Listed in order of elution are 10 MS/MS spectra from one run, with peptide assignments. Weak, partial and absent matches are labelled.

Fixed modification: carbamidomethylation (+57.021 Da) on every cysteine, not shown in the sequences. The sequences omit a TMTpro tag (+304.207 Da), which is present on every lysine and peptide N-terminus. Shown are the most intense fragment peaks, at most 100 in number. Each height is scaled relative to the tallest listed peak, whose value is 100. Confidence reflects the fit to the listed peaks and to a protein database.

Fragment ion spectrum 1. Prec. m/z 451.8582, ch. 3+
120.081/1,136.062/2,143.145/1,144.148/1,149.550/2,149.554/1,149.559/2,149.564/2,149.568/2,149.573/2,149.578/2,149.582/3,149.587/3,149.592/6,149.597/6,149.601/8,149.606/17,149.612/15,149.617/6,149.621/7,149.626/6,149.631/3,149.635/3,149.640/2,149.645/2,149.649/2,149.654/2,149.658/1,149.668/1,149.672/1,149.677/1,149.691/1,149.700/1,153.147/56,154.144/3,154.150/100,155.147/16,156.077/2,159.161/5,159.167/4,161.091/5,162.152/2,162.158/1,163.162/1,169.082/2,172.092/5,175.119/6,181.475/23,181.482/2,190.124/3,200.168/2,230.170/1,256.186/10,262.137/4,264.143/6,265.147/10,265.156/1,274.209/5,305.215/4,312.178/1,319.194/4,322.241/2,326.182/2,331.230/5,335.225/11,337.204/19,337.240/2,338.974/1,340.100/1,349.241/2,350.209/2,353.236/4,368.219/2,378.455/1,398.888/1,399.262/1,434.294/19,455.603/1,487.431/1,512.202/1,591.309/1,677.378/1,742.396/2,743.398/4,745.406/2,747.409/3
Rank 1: unidentified

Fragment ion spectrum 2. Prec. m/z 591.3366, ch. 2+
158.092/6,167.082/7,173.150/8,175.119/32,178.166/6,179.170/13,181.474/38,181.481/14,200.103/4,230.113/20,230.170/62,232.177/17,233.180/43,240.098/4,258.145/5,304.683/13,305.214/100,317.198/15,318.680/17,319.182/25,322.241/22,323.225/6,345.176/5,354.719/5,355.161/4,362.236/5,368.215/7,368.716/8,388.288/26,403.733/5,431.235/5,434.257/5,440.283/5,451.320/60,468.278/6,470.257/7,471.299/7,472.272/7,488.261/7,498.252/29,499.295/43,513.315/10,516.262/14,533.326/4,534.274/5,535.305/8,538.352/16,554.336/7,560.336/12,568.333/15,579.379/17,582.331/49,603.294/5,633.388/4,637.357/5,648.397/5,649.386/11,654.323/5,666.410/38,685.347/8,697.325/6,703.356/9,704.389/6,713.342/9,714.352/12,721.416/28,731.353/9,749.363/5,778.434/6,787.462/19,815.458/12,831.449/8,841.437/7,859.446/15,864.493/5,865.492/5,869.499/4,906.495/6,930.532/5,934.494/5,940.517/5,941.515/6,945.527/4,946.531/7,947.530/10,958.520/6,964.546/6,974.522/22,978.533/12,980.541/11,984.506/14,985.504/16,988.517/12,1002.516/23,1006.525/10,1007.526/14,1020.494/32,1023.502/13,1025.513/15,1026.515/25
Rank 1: not identified

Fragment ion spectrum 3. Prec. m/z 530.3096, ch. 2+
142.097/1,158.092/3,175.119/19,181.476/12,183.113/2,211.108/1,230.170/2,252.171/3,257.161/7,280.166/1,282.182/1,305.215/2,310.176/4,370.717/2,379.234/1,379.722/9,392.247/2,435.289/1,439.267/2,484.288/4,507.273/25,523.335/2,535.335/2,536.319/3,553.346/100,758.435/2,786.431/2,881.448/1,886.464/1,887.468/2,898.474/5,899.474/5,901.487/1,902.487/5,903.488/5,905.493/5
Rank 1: no confident match

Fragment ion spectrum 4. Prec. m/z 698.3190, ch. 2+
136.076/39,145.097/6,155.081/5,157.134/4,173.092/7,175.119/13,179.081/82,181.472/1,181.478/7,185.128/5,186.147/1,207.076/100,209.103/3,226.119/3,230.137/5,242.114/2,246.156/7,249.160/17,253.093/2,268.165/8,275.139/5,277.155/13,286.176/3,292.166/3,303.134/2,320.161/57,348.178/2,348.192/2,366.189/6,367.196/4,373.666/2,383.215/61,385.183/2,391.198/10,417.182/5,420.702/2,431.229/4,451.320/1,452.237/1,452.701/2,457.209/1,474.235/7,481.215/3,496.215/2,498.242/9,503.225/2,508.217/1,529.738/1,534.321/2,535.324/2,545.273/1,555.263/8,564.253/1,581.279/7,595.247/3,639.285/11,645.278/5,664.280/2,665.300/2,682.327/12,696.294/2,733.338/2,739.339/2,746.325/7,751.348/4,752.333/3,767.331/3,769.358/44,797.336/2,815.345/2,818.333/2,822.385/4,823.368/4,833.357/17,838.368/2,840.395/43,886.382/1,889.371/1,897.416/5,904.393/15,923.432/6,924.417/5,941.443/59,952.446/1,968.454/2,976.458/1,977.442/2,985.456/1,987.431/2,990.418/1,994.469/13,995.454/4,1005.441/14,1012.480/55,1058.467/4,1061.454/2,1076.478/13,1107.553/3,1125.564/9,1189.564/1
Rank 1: unassigned

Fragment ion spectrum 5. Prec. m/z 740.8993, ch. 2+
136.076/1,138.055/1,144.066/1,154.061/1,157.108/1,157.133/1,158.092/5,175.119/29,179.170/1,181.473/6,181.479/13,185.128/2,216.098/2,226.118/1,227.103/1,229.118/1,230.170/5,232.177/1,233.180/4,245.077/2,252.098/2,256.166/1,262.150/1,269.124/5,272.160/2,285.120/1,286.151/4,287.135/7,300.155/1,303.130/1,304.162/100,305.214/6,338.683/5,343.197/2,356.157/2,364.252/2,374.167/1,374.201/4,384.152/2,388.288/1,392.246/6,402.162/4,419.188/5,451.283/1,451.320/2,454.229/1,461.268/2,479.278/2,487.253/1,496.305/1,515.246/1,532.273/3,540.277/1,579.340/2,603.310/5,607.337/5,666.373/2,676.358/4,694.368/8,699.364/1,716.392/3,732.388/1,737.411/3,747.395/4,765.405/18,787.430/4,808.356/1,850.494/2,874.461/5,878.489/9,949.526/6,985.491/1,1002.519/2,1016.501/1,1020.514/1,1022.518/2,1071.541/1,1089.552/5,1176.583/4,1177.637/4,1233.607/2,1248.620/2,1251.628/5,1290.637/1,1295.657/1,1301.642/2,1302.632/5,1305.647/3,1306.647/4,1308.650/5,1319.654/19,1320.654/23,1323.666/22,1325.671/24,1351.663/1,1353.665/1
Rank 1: no peptide assigned

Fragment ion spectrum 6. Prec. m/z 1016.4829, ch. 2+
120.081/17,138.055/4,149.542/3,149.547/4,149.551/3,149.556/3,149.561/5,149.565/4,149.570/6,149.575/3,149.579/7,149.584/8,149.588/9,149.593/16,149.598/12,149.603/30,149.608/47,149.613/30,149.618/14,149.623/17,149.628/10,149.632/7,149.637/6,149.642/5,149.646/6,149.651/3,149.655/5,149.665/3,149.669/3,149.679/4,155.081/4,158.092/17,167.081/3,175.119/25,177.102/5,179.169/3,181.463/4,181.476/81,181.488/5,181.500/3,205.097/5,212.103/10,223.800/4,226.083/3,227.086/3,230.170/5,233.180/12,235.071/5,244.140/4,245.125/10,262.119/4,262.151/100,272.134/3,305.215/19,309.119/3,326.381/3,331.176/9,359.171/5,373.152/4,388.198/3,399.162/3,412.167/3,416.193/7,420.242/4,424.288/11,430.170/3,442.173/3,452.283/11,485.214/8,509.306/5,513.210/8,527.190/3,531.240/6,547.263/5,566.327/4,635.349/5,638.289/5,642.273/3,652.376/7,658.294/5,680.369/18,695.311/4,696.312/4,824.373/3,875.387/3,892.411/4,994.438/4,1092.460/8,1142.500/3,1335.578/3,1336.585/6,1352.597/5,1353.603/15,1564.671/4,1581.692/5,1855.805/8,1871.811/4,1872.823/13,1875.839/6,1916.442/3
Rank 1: no confident match

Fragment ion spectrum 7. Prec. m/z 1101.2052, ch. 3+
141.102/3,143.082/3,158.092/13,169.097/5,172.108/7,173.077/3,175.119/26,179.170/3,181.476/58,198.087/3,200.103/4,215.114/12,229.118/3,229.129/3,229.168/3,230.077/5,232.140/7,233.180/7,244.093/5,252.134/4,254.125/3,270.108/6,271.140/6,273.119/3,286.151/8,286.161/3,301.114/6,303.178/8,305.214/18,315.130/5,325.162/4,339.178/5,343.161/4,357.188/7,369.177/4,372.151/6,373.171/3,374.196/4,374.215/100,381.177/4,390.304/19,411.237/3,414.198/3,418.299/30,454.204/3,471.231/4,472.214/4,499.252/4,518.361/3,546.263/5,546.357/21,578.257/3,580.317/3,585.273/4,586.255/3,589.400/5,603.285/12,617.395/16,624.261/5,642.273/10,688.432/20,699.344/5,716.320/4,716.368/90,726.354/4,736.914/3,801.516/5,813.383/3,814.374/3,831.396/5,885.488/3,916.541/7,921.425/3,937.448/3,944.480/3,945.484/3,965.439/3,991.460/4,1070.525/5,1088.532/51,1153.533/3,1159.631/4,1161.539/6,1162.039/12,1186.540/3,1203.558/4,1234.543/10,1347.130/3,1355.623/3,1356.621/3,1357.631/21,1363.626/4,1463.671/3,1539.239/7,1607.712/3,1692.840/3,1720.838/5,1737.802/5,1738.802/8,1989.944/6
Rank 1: unknown

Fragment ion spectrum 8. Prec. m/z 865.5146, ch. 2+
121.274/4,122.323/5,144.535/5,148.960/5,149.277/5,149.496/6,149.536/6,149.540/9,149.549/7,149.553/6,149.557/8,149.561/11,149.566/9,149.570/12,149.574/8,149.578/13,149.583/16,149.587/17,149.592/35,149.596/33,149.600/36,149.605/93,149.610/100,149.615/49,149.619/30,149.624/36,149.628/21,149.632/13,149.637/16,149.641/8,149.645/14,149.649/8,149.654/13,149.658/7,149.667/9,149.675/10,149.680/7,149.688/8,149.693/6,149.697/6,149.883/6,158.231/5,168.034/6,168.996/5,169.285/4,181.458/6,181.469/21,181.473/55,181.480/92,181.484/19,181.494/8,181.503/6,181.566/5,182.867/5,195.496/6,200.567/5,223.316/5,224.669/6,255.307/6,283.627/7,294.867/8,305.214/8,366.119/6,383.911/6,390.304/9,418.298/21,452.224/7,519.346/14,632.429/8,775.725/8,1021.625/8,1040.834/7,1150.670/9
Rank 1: ITLFLEEEK
Probability: 30%
Explained peaks: 305.214 is cleaved tag, 390.304 is a1+, 418.298 is b1+, 519.346 is b2+, 632.429 is b3+, 1021.625 is b6+, 1150.670 is b7+

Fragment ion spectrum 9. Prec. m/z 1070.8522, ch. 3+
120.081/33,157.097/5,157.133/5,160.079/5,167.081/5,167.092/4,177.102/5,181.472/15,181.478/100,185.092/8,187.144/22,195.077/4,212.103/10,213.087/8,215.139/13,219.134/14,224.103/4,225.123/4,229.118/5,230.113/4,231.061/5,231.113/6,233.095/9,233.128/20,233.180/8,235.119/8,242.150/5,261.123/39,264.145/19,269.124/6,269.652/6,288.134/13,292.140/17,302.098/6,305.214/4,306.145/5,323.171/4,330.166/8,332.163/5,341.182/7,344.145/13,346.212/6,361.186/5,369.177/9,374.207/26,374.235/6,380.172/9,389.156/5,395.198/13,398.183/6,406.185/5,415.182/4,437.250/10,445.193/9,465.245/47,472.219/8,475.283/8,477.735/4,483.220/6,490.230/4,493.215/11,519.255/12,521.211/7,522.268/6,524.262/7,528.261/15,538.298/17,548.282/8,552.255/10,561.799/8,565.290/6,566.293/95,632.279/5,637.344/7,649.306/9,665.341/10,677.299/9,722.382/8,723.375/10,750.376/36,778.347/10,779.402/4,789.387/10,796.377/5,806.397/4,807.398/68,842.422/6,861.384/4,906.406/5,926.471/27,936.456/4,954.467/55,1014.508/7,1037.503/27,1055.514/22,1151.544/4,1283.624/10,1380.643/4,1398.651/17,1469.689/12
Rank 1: unidentified

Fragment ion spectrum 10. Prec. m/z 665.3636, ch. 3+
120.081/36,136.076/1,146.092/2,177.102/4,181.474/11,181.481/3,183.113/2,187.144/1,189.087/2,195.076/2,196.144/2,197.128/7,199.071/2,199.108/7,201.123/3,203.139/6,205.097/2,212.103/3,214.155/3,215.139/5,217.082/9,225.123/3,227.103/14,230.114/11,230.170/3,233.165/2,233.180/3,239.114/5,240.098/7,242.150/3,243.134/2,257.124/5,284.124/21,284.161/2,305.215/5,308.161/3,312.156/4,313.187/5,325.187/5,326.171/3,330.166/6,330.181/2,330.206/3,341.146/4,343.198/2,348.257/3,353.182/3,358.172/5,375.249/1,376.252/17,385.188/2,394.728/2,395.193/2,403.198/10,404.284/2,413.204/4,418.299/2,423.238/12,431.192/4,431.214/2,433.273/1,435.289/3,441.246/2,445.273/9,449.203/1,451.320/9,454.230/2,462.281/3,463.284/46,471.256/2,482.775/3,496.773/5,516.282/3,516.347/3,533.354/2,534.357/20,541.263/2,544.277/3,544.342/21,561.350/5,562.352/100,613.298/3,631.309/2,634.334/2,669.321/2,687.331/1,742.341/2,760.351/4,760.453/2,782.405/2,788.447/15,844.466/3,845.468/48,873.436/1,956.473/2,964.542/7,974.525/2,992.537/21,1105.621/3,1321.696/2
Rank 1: unassigned

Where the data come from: The study covers Homo sapiens and Mus musculus. Sample details: run type: fraction series; material: hippocampus; tmt channels: wild type and Crbn knockout mice (4 each); fraction: 14. Digestion: trypsin. The fragmentation method was HCD, and the measurements were made on Orbitrap Eclipse.